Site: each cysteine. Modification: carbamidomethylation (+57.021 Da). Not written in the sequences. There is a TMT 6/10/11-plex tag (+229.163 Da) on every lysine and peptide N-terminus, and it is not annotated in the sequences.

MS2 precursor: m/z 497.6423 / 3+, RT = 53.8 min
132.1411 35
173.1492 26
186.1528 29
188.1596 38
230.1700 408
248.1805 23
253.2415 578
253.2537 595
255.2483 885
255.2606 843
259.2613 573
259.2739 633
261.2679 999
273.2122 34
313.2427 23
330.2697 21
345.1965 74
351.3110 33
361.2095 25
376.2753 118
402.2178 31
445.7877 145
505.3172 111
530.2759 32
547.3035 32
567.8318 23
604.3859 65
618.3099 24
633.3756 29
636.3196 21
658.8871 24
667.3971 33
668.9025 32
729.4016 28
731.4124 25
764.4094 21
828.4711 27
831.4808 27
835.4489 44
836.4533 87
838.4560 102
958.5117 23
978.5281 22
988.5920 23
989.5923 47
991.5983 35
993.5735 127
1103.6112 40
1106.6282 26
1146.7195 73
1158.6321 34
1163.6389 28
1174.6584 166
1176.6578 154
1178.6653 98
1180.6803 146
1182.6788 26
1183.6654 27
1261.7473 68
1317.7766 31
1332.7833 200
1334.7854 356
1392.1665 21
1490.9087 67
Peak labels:
mz,ion
230.1700,cleaved tag
345.1965,b1
376.2753,y1
402.2178,b2
505.3172,y2
530.2759,b3
604.3859,y3
1146.7195,y6
1490.9087,prec
Possible sequences:
- DGQKVEK (0.90)
Mods: only the fixed ones
Theoretical neutral mass: 1489.9073 Da
Share of listed intensity explained: 11%
Bonds covered: 6 of 6
Residues whose order the peaks leave open: none

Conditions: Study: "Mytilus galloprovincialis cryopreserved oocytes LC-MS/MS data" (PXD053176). Origin (species): Mytilus galloprovincialis. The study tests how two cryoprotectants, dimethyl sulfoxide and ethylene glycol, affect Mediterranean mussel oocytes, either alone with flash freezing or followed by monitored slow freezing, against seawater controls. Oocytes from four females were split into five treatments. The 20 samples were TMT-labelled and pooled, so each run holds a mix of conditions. Proteolytic enzyme: trypsin. Tandem mass spectra were obtained on LTQ Orbitrap Elite.